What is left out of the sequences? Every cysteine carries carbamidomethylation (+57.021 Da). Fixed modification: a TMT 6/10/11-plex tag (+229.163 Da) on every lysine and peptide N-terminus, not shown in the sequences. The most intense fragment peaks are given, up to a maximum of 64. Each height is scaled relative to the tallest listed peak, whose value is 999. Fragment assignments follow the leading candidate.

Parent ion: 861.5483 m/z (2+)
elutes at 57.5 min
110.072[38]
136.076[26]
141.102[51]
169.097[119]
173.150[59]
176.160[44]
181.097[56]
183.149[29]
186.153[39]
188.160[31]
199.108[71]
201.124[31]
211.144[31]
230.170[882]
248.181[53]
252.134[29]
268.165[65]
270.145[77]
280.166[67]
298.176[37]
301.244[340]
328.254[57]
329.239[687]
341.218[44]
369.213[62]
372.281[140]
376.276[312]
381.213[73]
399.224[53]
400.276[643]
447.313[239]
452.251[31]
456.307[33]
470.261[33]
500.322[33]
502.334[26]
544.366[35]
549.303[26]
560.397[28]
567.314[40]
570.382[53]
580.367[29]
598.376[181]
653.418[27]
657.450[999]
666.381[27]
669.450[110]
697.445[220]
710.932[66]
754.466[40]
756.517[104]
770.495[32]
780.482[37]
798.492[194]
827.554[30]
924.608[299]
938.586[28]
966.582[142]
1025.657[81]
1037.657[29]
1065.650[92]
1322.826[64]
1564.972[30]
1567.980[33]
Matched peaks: 376.28 (y1 +K) | 447.31 (y2 +A) | 560.40 (y3 +L) | 657.45 (y4 +P) | 756.52 (y5 +V) | 827.55 (y6 +A) | 924.61 (y7 +P) | 1025.66 (y8 +T) | 1322.83 (y11 +PTV) | 329.24 (b1 +V) | 400.28 (b2 +A) | 598.38 (b4 +PT) | 697.45 (b5 +V) | 798.49 (b6 +T) | 966.58 (b8 +PA) | 1065.65 (b9 +V) | 580.37 (b4-H2O) | 780.48 (b6-H2O) | 301.24 (a1) | 372.28 (a2) | 570.38 (a4) | 669.45 (a5) | 770.50 (a6) | 938.59 (a8) | 1037.66 (a9) | 141.10 (int AP-CO) | 169.10 (int AP) | 181.10 (int PT-H2O) | 183.15 (int PL-CO) | 199.11 (int PT) | 201.12 (int TV) | 211.14 (int PL) | 252.13 (int APT-H2O) | 268.17 (int PAV) | 270.15 (int APT) | 280.17 (int PTV-H2O) | 298.18 (int PTV) | 369.21 (int APTV) | 399.22 (int PTVT) | 567.31 (int PTVTPA) | 230.17 (tag ion)
Candidate: VAPTVTPAVPLAK (prob. 0.99)
Modifications: only the fixed ones; Elemental formula: C75[13C]8H142N16[15N]2O20; Theoretical neutral mass: 1721.0857 Da; Explained intensity: 88%; Backbone bonds with an ion: 11 of 12; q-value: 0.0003; Protein match: Obscurin (Obscn, A2AAJ9); Residues: 6054-6066; Taxon: Mus musculus; Neutral mass: 1721.082 Da; Stretches of unproven order: P3-T4

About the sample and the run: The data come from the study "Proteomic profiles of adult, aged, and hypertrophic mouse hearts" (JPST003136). This one is from Mus musculus. The study examines how protein isoform usage in the mouse heart changes with age and with isoproterenol-induced pathological hypertrophy, compared with the fetal gene program. Adult and aged mice of both sexes received saline or isoproterenol by osmotic pump for 7 or 14 days. Left ventricle proteomes were multiplexed with TMT 10-plex. Recorded for this sample: strain: C57BL/6J; material: heart left ventricle. Cleaved with trypsin. Mass spectrometer: Q Exactive. Fragmentation method: HCD.